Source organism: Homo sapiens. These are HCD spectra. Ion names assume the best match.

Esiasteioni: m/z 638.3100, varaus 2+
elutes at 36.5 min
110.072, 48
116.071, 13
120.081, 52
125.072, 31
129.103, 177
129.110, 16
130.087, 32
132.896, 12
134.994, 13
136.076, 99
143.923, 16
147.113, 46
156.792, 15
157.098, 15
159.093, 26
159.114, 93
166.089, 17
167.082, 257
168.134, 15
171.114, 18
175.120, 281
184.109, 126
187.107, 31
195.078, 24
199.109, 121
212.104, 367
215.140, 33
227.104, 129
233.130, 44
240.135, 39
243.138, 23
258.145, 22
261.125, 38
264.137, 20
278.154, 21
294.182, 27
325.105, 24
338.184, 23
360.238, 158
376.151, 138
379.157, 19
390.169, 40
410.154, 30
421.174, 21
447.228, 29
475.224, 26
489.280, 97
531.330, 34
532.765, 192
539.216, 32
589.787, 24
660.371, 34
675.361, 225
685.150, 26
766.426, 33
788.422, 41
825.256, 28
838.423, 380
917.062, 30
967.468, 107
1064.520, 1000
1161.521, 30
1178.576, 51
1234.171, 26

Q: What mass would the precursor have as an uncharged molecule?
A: (m/z − 1.00728) × 2 = 1274.605 Da.

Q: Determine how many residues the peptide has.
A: Length: 10 residues.

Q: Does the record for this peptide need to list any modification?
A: No, nothing to report.

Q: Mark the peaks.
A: Y immonium at 136.08 | W immonium at 159.09 | y1 at 175.12 | a2 at 184.11 | b2-NH3 at 195.08 | int(PE-CO) at 199.11 | b2 at 212.10 | int(PE) at 227.10 | y5^2 at 338.18 | y3 at 360.24 | int(PEY) at 390.17 | b4-NH3 at 421.17 | y4 at 489.28 | y8^2 at 532.77 | y9^2 at 589.79 | y5 at 675.36 | y6 at 838.42 | y7 at 967.47 | y8 at 1064.52

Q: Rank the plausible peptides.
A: PNPEYWEGKR - 0.99